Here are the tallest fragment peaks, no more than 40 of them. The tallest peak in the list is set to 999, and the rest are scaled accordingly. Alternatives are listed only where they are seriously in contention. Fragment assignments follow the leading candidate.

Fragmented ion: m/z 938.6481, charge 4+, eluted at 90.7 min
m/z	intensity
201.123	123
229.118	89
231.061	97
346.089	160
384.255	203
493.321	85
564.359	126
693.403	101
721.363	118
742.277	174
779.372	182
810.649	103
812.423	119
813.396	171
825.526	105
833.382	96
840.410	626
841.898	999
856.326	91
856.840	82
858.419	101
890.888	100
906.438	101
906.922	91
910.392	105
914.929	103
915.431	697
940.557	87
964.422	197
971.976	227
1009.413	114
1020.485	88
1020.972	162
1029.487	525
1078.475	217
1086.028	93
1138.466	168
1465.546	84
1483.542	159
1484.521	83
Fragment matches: int DI-CO = 201.123 | int DI = 229.118 | int DD = 231.061 | int DDD = 346.089 | b_4-H3PO4 = 384.255 | y_4 = 493.321 | y_5 = 564.359 | y_6 = 693.403 | y_12(2+) = 721.363 | b_13(2+) = 742.277 | b_7 = 779.372 | y_14-H3PO4(2+) = 813.396 | y_7 = 825.526 | y_15-H3PO4(2+) = 841.898 | b_15(2+) = 856.326 | y_15(2+) = 890.888 | y_16-H3PO4(2+) = 915.431 | y_8 = 940.557 | y_16(2+) = 964.422 | y_17-H3PO4(2+) = 971.976 | b_9 = 1009.413 | y_17(2+) = 1020.972 | y_18-H3PO4(2+) = 1029.487 | y_18(2+) = 1078.475 | y_19-H3PO4(2+) = 1086.028 | b_10 = 1138.466 | b_13-H2O = 1465.546 | b_13 = 1483.542
First choice: K(+4)PAT(ph)PAEDDEDDDIDLFGS(ph)DNEEEDK(+4)EAAQLR(+6) (almost certain, 99%)
PTMs: a SILAC label on K1, phosphorylation on T4, phosphorylation on S19, a SILAC label on K26 and a heavy SILAC label on R32
Chemical formula: C141[13C]6H219[2H]8N39O71P2
Monoisotopic mass: 3750.5530 Da
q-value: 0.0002
Neutral mass: 3750.563 Da
Order not fixed by the main ion series: K1-E7, G18-D20, N21-E24, A29-R32

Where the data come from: Sample organism: Homo sapiens. The sample: strain: Jurkat (CD22BBz CAR clone) co-incubated with NALM6; material: cells; time: 15 min co-incubation; extract: phosphopeptides (TiO2 and Fe-NTA enrichment); fraction: high pH fraction 6. The proteins underwent trypsin digestion. MS2 spectra: HCD, acquired on Q Exactive HF-X.